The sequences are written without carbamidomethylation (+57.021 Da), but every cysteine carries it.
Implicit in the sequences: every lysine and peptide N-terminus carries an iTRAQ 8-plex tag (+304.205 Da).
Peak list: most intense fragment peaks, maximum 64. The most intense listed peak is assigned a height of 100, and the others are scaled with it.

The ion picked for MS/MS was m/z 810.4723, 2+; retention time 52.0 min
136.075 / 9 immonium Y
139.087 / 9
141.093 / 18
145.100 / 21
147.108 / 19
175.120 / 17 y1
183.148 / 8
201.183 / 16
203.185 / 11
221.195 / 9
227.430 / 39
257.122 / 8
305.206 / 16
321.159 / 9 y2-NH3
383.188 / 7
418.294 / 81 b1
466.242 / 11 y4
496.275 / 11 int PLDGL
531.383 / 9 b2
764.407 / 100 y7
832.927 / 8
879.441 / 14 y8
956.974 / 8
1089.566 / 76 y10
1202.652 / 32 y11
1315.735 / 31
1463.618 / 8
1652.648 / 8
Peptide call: ILPLDGLQAGYR
Chance of being right: 99%
Modified residues: only the fixed ones | Formula: C67[13C]7H122N19[15N]O20 | Theoretical neutral mass: 1618.9349 Da | Cleavages seen: 6 of 11 | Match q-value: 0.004 | Precursor neutral mass: 1618.930 Da | Order not fixed by the main ion series: P3-L4, G6-Q8, A9-Y11

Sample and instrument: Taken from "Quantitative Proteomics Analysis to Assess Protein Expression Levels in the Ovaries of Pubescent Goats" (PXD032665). Material from Capra hircus was analysed. Sample details: strain: Anhui white goat; material: ovary; itraq mix: prepubertal and pubertal ovaries. Protease: trypsin. The spectra were recorded on Q Exactive HF.